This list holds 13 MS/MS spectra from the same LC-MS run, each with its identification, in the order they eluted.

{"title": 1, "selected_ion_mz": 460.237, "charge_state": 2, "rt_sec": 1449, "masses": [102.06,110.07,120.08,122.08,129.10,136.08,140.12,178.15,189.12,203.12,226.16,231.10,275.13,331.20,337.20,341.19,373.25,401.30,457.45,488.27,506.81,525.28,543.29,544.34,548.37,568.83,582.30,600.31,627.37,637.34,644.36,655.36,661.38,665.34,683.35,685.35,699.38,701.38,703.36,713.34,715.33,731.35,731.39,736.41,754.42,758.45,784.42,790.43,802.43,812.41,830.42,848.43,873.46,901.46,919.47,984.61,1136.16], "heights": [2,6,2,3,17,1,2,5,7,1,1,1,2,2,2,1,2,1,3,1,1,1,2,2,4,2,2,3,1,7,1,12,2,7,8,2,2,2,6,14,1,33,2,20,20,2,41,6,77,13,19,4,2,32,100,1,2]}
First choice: EERKGMVA
Estimated confidence: almost certain
Peaks accounted for: 102.06 [a1] | 189.12 [y2] | 231.10 [a2] | 331.20 [y6++] | 525.28 [b4-H2O] | 543.29 [b4] | 582.30 [b5-H2O] | 600.31 [b5] | 644.36 [y6-NH3] | 661.38 [y6] | 703.36 [a6] | 713.34 [b6-H2O] | 731.35 [b6] | 790.43 [y7] | 802.43 [a7] | 812.41 [b7-H2O] | 830.42 [b7] | 919.47 [precursor]

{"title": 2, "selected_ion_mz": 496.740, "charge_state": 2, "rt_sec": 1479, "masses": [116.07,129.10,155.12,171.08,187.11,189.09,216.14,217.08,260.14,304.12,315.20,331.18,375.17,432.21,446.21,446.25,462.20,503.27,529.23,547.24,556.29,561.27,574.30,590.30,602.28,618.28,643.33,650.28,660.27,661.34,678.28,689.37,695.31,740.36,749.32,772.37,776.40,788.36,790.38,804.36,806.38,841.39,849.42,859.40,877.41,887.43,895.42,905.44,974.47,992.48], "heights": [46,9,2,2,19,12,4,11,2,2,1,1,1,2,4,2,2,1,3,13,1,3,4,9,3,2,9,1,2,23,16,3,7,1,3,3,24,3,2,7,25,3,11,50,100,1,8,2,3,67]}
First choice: SESKDMKAP
Estimated confidence: almost certain
Peaks accounted for: 116.07 [y1] | 187.11 [y2] | 189.09 [a2] | 216.14 [SK internal] | 217.08 [b2] | 260.14 [MK internal] | 304.12 [b3] | 315.20 [y3] | 331.18 [MKA internal] | 375.17 [KDM internal] | 432.21 [b4] | 446.21 [DMKA internal] | 446.25 [y4] | 462.20 [SKDM internal] | 503.27 [KDMK internal] | 529.23 [b5-H2O] | 547.24 [b5] | 561.27 [y5] | 650.28 [a6] | 660.27 [b6-H2O] | 678.28 [b6] | 689.37 [y6] | 776.40 [y7] | 788.36 [b7-H2O] | 806.38 [b7] | 849.42 [a8] | 859.40 [b8-H2O] | 877.41 [b8] | 887.43 [y8-H2O] | 905.44 [y8] | 992.48 [precursor]

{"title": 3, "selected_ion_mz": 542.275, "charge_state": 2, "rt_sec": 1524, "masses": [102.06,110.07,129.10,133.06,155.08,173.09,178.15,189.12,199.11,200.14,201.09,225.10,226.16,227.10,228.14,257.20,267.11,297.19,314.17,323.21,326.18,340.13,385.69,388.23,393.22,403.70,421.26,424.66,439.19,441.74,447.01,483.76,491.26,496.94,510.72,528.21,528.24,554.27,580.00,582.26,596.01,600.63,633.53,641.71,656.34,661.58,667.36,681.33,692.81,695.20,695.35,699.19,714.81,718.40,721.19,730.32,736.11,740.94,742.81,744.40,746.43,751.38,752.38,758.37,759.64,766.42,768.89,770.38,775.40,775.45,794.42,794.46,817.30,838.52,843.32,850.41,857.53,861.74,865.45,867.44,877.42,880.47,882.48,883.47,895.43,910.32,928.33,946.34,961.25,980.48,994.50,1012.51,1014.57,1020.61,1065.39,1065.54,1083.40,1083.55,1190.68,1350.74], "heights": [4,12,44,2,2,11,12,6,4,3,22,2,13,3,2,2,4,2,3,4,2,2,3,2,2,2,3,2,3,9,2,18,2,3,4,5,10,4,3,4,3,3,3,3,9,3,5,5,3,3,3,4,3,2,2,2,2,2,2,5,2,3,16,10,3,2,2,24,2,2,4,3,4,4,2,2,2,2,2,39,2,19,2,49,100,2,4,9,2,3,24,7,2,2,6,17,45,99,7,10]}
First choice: AEINKSDHVA
Estimated confidence: almost certain
Peaks accounted for: 102.06 [immonium E] | 110.07 [immonium H] | 173.09 [a2] | 189.12 [y2] | 201.09 [b2] | 314.17 [b3] | 326.18 [y3] | 340.13 [SDH internal] | 385.69 [y7++] | 439.19 [SDHV internal] | 528.24 [y5] | 656.34 [y6] | 758.37 [b7] | 770.38 [y7] | 865.45 [y8-H2O] | 867.44 [a8] | 877.42 [b8-H2O] | 883.47 [y8] | 895.43 [b8] | 994.50 [b9] | 1012.51 [y9] | 1083.55 [precursor]

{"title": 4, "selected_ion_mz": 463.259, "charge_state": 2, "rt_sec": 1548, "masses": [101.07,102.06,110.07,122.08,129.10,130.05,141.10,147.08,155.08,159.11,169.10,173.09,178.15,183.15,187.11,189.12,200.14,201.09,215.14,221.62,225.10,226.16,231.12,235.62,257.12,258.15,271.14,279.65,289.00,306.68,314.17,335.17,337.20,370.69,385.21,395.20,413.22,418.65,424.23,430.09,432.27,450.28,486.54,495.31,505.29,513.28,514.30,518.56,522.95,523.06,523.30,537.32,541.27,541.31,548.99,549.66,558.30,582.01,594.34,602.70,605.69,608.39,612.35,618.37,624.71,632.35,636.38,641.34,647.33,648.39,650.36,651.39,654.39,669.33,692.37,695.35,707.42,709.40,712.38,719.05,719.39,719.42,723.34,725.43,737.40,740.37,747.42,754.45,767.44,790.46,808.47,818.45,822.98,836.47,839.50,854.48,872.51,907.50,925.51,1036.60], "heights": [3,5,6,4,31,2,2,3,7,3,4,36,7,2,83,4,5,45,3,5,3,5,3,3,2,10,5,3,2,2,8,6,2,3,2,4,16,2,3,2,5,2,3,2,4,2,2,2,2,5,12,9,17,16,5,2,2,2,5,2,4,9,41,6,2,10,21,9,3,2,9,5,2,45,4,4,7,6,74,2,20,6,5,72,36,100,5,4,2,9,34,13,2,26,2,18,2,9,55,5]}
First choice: AEIAKHSVA
Estimated confidence: almost certain
Peaks accounted for: 102.06 [immonium E] | 110.07 [immonium H] | 173.09 [a2] | 189.12 [y2] | 201.09 [b2] | 258.15 [y3-H2O] | 306.68 [y6++] | 314.17 [b3] | 337.20 [AKH internal] | 385.21 [b4] | 395.20 [y4-H2O] | 413.22 [y4] | 424.23 [AKHS internal] | 450.28 [IAKH internal] | 523.30 [y5-H2O] | 541.31 [y5] | 594.34 [y6-H2O] | 612.35 [y6] | 632.35 [b6-H2O] | 650.36 [b6] | 707.42 [y7-H2O] | 709.40 [a7] | 719.39 [b7-H2O] | 725.43 [y7] | 737.40 [b7] | 808.47 [a8] | 818.45 [b8-H2O] | 836.47 [b8] | 854.48 [y8] | 925.51 [precursor]

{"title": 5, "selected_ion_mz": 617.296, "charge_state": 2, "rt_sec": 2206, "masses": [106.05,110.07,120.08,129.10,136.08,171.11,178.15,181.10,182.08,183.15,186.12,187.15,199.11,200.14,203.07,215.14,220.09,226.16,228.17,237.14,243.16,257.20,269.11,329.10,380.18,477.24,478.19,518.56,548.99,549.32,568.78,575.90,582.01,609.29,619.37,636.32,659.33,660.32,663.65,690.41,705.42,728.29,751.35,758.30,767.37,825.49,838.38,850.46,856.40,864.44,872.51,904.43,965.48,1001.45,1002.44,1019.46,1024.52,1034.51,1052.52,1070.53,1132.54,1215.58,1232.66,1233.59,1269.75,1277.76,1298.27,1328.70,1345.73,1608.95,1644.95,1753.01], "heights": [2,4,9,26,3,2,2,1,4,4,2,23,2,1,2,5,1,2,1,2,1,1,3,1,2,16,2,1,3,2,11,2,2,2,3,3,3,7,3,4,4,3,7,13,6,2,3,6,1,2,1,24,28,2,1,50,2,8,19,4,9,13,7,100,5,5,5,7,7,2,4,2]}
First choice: TLDHRLNDSY
Estimated confidence: almost certain
Peaks accounted for: 110.07 [immonium H] | 136.08 [immonium Y] | 182.08 [y1] | 187.15 [a2] | 215.14 [b2] | 269.11 [y2] | 767.37 [y6] | 850.46 [b7] | 904.43 [y7] | 965.48 [b8] | 1001.45 [y8-H2O] | 1002.44 [y8-NH3] | 1019.46 [y8] | 1024.52 [a9] | 1034.51 [b9-H2O] | 1052.52 [b9] | 1132.54 [y9] | 1233.59 [precursor]

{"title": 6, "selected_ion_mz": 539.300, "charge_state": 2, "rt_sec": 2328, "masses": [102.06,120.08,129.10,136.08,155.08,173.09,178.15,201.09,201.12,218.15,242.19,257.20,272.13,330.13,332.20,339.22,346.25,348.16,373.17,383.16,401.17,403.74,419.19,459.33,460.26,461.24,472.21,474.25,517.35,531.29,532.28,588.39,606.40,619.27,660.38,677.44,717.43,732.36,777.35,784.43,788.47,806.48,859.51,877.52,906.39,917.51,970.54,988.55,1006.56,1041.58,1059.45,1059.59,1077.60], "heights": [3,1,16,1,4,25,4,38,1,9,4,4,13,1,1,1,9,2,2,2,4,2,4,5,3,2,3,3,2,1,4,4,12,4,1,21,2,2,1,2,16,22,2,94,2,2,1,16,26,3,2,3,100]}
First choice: AEAEAFLKKA
Estimated confidence: almost certain
Peaks accounted for: 102.06 [immonium E] | 120.08 [immonium F] | 173.09 [a2] | 201.09 [b2] | 201.12 [y2-NH3] | 218.15 [y2] | 242.19 [LK internal] | 257.20 [KK internal] | 272.13 [b3] | 330.13 [EAE internal] | 332.20 [AFL internal] | 339.22 [y6++] | 346.25 [y3] | 348.16 [EAF internal] | 373.17 [a4] | 383.16 [b4-H2O] | 401.17 [b4] | 403.74 [y7++] | 419.19 [AEAF internal] | 459.33 [y4] | 461.24 [EAFL internal] | 472.21 [b5] | 517.35 [FLKK internal] | 606.40 [y5] | 619.27 [b6] | 677.44 [y6] | 732.36 [b7] | 788.47 [y7-H2O] | 806.48 [y7] | 859.51 [y8-H2O] | 877.52 [y8] | 970.54 [b9-H2O] | 988.55 [b9] | 1006.56 [y9] | 1077.60 [precursor]

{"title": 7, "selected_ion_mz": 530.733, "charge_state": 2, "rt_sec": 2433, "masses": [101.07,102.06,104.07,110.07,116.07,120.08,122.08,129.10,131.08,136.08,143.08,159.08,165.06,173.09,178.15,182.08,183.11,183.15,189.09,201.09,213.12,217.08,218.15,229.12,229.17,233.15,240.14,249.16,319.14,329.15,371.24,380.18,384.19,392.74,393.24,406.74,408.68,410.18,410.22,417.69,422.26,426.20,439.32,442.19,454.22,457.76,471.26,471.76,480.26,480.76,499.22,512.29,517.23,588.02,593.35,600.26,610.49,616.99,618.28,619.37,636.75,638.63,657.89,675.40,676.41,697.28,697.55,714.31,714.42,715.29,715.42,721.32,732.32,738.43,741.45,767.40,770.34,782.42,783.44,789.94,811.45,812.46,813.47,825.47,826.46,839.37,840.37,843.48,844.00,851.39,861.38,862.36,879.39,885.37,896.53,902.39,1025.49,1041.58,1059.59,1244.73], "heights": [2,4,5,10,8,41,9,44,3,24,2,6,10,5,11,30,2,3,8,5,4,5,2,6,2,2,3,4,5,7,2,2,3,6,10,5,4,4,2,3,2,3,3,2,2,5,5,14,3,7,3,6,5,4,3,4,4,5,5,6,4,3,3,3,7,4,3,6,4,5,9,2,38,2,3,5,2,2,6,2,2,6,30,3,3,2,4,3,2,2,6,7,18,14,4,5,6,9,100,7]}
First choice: GTDKDTNFY
Estimated confidence: almost certain
Peaks accounted for: 120.08 [immonium F] | 131.08 [a2] | 136.08 [immonium Y] | 159.08 [b2] | 182.08 [y1] | 329.15 [y2] | 384.19 [b4-H2O] | 499.22 [b5-H2O] | 517.23 [b5] | 600.26 [b6-H2O] | 618.28 [b6] | 714.31 [b7-H2O] | 715.29 [b7-NH3] | 732.32 [b7] | 770.34 [y6-NH3] | 851.39 [a8] | 861.38 [b8-H2O] | 862.36 [b8-NH3] | 879.39 [b8] | 885.37 [y7-NH3] | 902.39 [y7]

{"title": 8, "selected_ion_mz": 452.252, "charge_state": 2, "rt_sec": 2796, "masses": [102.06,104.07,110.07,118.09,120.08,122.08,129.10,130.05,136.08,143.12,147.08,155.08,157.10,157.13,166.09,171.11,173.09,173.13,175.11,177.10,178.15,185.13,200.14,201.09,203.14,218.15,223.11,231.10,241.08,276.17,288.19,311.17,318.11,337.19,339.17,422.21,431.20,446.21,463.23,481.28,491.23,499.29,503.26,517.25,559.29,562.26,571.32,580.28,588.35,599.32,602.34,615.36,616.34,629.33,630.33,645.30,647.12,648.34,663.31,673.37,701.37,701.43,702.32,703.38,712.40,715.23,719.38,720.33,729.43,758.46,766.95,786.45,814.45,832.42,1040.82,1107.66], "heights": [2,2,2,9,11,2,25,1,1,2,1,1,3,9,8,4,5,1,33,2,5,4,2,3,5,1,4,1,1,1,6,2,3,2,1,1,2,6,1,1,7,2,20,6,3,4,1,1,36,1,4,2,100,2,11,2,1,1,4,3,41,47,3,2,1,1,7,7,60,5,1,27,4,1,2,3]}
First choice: ALAKDMALA
Estimated confidence: highly likely
Peaks accounted for: 157.13 [a2] | 185.13 [b2] | 203.14 [y2] | 481.28 [b5-H2O] | 499.29 [b5] | 602.34 [a6] | 630.33 [b6] | 648.34 [y6] | 673.37 [a7] | 701.37 [b7] | 719.38 [y7] | 814.45 [b8]

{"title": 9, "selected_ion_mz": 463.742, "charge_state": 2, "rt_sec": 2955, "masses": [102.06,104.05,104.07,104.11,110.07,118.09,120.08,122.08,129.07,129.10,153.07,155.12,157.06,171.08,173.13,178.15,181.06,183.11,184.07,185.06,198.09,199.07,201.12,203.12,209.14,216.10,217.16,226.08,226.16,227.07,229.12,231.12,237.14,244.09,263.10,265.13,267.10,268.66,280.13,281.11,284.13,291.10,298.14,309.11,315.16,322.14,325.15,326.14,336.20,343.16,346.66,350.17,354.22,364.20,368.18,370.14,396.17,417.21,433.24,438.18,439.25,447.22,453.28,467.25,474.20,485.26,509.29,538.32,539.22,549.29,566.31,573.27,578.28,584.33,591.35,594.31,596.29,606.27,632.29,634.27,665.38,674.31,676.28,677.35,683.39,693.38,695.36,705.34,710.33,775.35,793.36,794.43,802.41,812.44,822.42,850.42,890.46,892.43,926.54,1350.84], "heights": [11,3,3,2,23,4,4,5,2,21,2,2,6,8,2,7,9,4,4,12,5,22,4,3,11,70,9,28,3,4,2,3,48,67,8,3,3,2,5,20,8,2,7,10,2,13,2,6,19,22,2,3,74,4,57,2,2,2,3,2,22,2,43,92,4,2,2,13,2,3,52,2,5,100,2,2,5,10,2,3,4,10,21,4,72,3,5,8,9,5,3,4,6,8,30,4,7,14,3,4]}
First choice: NEVMVHVV
Estimated confidence: almost certain
Peaks accounted for: 102.06 [immonium E] | 104.05 [immonium M] | 110.07 [immonium H] | 118.09 [y1] | 201.12 [EV-CO internal] | 203.12 [VM-CO internal] | 209.14 [VH-CO internal] | 216.10 [a2] | 217.16 [y2] | 226.08 [b2-H2O] | 227.07 [b2-NH3] | 229.12 [EV internal] | 231.12 [VM internal] | 237.14 [VH internal] | 244.09 [b2] | 325.15 [b3-H2O] | 326.14 [b3-NH3] | 336.20 [y3-H2O] | 343.16 [b3] | 346.66 [b6-H2O++] | 354.22 [y3] | 368.18 [MVH internal] | 453.28 [y4] | 467.25 [VMVH internal] | 474.20 [b4] | 573.27 [b5] | 584.33 [y5] | 683.39 [y6] | 710.33 [b6] | 794.43 [y7-H2O] | 812.44 [y7]

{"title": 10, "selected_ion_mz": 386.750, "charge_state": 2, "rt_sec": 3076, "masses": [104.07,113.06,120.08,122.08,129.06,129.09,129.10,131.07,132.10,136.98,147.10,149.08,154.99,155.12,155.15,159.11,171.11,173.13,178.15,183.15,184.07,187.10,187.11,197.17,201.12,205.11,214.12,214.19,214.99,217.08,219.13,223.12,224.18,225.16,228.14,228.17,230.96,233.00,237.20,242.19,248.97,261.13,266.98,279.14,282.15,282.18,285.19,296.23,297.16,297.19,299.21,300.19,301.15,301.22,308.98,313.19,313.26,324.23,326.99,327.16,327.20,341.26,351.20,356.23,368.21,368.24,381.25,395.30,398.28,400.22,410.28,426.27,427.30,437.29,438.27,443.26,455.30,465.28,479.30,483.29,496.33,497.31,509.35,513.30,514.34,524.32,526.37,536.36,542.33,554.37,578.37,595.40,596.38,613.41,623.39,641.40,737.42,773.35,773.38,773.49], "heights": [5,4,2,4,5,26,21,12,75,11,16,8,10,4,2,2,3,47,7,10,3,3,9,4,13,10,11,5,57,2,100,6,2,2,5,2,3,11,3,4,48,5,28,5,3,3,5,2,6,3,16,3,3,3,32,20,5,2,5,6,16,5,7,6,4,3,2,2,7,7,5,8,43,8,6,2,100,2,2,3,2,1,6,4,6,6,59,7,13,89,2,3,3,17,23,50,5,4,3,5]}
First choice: KLGGVVSI
Estimated confidence: almost certain
Peaks accounted for: 132.10 [y1] | 159.11 [VS-CO internal] | 171.11 [LG internal] | 187.11 [VS internal] | 201.12 [y2-H2O] | 214.12 [GGV internal] | 214.19 [a2] | 219.13 [y2] | 224.18 [b2-H2O] | 225.16 [b2-NH3] | 228.14 [LGG internal] | 242.19 [b2] | 282.18 [b3-NH3] | 299.21 [b3] | 300.19 [y3-H2O] | 313.19 [GGVV internal] | 327.20 [LGGV internal] | 356.23 [b4] | 427.30 [a5] | 437.29 [b5-H2O] | 438.27 [b5-NH3] | 455.30 [b5] | 513.30 [y6-H2O] | 526.37 [a6] | 536.36 [b6-H2O] | 554.37 [b6] | 613.41 [a7] | 623.39 [b7-H2O] | 641.40 [b7]

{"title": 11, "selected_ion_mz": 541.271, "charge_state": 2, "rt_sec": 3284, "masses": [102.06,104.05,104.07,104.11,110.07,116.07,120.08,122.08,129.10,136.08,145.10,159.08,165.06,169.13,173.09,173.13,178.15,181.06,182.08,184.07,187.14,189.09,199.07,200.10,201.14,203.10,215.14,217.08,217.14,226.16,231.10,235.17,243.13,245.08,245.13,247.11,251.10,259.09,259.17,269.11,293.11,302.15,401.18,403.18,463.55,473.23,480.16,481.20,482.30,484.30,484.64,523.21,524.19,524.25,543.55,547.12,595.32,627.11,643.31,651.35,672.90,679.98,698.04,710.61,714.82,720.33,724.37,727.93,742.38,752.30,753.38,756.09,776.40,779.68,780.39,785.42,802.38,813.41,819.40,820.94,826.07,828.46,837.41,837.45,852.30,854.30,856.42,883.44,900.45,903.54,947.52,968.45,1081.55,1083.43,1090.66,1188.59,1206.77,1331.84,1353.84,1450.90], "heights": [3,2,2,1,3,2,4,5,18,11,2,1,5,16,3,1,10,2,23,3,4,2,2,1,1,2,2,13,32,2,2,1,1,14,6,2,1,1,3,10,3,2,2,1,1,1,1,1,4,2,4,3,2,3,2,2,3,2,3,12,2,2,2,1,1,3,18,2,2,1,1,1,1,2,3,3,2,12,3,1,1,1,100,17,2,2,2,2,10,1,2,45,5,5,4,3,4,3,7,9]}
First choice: LMGLANAAASY
Estimated confidence: almost certain
Peaks accounted for: 104.05 [immonium M] | 136.08 [immonium Y] | 159.08 [AS internal] | 182.08 [y1] | 217.14 [a2] | 245.13 [b2] | 251.10 [y2-H2O] | 269.11 [y2] | 302.15 [b3] | 780.39 [y8] | 819.40 [y9-H2O] | 837.41 [y9] | 883.44 [b10-NH3] | 968.45 [y10]

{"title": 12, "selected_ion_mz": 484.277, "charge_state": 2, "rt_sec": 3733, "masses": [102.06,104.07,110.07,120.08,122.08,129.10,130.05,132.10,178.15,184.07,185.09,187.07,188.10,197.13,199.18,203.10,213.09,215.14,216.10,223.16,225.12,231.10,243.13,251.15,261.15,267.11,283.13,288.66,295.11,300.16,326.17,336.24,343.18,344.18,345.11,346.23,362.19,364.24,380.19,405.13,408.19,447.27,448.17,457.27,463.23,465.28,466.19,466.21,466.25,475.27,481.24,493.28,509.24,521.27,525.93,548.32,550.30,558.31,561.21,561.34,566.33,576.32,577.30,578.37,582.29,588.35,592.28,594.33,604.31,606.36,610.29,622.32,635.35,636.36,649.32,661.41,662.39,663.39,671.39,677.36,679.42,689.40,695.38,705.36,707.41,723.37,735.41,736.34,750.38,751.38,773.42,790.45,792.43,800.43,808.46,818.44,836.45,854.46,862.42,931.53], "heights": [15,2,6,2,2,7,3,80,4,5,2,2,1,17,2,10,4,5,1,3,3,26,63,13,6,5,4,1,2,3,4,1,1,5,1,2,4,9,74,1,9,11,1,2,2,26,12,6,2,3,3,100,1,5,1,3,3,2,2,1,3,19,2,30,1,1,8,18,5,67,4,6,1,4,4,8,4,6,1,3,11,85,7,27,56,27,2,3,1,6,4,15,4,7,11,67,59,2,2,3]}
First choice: IHIETIEI
Estimated confidence: highly likely
Peaks accounted for: 102.06 [immonium E] | 110.07 [immonium H] | 132.10 [y1] | 197.13 [TI-H2O internal] | 203.10 [ET-CO internal] | 213.09 [ET-H2O internal] | 215.14 [TI internal] | 223.16 [a2] | 231.10 [ET internal] | 243.13 [y2-H2O] | 251.15 [b2] | 261.15 [y2] | 288.66 [b5-H2O++] | 326.17 [IET-H2O internal] | 336.24 [a3] | 344.18 [IET internal] | 346.23 [b3-H2O] | 364.24 [b3] | 380.19 [HIE internal] | 457.27 [y4-H2O] | 465.28 [a4] | 481.24 [HIET internal] | 493.28 [b4] | 566.33 [a5] | 576.32 [b5-H2O] | 594.33 [b5] | 679.42 [a6] | 689.40 [b6-H2O] | 707.41 [b6] | 808.46 [a7] | 818.44 [b7-H2O] | 836.45 [b7] | 854.46 [y7]

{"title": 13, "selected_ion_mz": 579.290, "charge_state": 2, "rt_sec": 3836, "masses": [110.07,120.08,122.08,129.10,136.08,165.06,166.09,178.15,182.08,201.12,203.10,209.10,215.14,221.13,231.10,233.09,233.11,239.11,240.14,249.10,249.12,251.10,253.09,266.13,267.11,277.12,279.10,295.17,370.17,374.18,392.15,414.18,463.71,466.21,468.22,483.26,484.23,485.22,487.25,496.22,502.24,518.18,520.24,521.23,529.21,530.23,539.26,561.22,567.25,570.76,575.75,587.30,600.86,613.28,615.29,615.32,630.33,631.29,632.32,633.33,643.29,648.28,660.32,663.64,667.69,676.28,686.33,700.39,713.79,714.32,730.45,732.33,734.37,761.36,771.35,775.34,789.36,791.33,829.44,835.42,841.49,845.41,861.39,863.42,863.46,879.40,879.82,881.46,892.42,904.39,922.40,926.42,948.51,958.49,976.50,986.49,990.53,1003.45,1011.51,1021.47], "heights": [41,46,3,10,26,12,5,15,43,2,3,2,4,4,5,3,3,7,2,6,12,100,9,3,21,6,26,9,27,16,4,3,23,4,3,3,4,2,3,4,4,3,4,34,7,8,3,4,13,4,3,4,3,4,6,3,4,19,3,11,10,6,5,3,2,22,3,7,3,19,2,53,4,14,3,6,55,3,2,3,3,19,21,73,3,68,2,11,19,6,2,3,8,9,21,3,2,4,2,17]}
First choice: FEDKLTEIY
Estimated confidence: almost certain
Peaks accounted for: 120.08 [immonium F] | 136.08 [immonium Y] | 182.08 [y1] | 249.12 [a2] | 277.12 [b2] | 295.17 [y2] | 392.15 [b3] | 520.24 [b4] | 615.32 [b5-H2O] | 633.33 [b5] | 734.37 [b6] | 835.42 [a7] | 845.41 [b7-H2O] | 863.42 [b7] | 881.46 [y7] | 948.51 [a8] | 958.49 [b8-H2O] | 976.50 [b8]
Probable co-eluting peptide: HEFDFIHDV (2+, m/z 579.77): 233.11 [y2] | 267.11 [b2] | 370.17 [y3] | 414.18 [b3] | 483.26 [y4] | 529.21 [b4] | 630.33 [y5] | 676.28 [b5] | 789.36 [b6] | 892.42 [y7] | 926.42 [b7] | 1021.47 [y8]

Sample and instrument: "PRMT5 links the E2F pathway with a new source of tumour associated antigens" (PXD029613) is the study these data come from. The sample is from Homo sapiens. HLA class I complexes immunoprecipitated with W6/32 antibody, eluted with acetic acid, peptides separated on ProSwift RP-1S into two pooled fractions (even/odd), label-free, Orbitrap Fusion Lumos. Conditions of this sample: strain: HCT116; material: colon cancer cells. Proteolytic digestion was not part of the sample preparation. MS instrument: Orbitrap Fusion Lumos.